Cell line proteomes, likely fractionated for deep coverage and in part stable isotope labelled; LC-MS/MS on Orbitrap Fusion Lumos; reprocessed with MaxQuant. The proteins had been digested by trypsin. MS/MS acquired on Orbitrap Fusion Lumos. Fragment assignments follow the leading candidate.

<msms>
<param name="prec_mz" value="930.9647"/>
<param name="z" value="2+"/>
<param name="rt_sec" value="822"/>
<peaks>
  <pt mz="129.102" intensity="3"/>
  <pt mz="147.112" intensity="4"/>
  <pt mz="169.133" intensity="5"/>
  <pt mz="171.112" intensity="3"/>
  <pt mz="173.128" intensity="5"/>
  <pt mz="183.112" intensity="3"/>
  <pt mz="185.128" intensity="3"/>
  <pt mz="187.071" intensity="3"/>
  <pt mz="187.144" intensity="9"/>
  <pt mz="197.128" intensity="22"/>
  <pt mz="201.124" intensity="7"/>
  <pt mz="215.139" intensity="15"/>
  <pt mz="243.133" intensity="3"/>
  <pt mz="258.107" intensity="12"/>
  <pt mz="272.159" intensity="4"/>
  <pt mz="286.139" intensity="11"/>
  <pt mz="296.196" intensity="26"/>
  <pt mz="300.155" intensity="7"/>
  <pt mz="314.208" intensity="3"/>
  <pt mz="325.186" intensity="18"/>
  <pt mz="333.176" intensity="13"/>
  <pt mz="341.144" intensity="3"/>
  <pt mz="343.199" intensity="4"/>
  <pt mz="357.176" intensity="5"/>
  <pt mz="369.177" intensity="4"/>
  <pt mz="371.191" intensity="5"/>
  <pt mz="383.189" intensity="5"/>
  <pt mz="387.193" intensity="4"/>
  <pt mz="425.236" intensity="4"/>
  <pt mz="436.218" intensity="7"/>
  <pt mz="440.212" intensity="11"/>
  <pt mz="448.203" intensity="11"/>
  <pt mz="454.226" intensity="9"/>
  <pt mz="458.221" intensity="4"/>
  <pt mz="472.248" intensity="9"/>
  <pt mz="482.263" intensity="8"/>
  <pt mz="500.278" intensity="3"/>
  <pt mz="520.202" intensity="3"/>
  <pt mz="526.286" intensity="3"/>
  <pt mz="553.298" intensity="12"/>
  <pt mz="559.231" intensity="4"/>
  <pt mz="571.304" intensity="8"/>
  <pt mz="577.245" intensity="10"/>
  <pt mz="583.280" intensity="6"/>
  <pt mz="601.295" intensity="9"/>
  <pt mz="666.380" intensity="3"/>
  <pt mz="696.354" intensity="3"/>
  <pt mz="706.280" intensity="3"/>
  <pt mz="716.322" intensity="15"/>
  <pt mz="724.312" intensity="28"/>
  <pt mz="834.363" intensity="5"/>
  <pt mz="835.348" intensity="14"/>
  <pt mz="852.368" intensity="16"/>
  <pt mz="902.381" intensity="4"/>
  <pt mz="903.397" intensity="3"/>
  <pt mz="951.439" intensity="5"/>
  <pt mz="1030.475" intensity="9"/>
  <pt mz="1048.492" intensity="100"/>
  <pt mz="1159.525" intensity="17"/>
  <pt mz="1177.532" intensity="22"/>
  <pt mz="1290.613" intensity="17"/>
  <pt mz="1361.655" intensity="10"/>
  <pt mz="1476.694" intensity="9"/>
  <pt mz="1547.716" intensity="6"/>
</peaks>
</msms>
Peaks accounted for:
y1 +K 147.112
y3 +GE 333.176
y4 +D 448.203
y5 +E 577.245
y6 +F 724.312
y7 +Q 852.368
y8 +V 951.439
y9 +P 1048.492
y10 +E 1177.532
y11 +L 1290.613
y12 +A 1361.655
y13 +D 1476.694
y14 +A 1547.716
b2 +LT 215.139
b3 +V 314.208
b6 +ADA 571.304
y1-H2O 129.102
y5-H2O 559.231
y7-H2O 834.363
y7-NH3 835.348
y9-H2O 1030.475
y10-H2O 1159.525
b2-H2O 197.128
b3-H2O 296.196
b5-H2O 482.263
b6-H2O 553.298
b7-H2O 666.380
a2 187.144
int(VA) 171.112
int(TV-CO) 173.128
int(TV-H2O) 183.112
int(AL) 185.128
int(AD) 187.071
int(TV) 201.124
int(LE) 243.133
int(ADA) 258.107
int(TVA) 272.159
int(VAD) 286.139
int(DAL) 300.155
int(PVQ) 325.186
int(VADA) 357.176
int(ADAL) 371.191
int(EPVQ) 454.226
int(QFED) 520.202
int(PVQFE) 601.295
int(PVQFED) 716.322
Assignment: LTVADALEPVQFEDGEK
P(correct): 99%
Mods: none; Elemental formula: C82H129N19O30; Precursor mass error: -0.2 ppm; Explained intensity: 86%; Cleavages seen: 14 of 16